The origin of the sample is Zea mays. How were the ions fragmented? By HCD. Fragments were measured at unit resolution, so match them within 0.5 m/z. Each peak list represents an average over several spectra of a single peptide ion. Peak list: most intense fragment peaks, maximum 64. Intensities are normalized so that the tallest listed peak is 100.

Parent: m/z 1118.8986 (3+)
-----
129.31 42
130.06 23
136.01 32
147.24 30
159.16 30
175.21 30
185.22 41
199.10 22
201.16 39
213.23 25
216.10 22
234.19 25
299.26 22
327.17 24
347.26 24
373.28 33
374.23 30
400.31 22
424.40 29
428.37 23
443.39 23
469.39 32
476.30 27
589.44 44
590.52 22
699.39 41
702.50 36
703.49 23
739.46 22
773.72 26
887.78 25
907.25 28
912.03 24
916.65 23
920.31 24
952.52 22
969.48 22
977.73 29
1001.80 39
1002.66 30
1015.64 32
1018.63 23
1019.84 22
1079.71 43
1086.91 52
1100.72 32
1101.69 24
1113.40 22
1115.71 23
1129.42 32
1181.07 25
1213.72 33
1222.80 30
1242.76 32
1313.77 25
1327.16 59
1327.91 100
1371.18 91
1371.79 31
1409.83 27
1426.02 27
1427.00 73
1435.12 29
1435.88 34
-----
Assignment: AASSGLQSPLWVRPTDSEDDQVQNAILEISK (very strong, 99%)
PTMs: none; Molecular formula: C144H232N40O52; Order taken from the database: A1-L6, S8-P9, L10-W11, P14-D20, Q21-V22, Q23-A25
Annotated peaks:
| m/z | ion |
|---|---|
| 130.06 | y1-NH3 |
| 147.24 | y1 |
| 159.16 | Imm-W |
| 216.10 | y2-H2O |
| 234.19 | y2 |
| 347.26 | y3 |
| 400.31 | b9^2 |
| 476.30 | y4 |
| 589.44 | y5 |
| 590.52 | y5 iso1 |
| 702.50 | y6 |
| 1001.80 | y18^2 |
| 1015.64 | y9 |
| 1079.71 | y19^2 |
| 1129.42 | y20^2 |
| 1242.76 | y11 |
| 1327.16 | b25^2 or y23^2 |
| 1371.18 | y24^2 |
| 1426.02 | y25-H2O^2 |
| 1435.12 | y25^2 |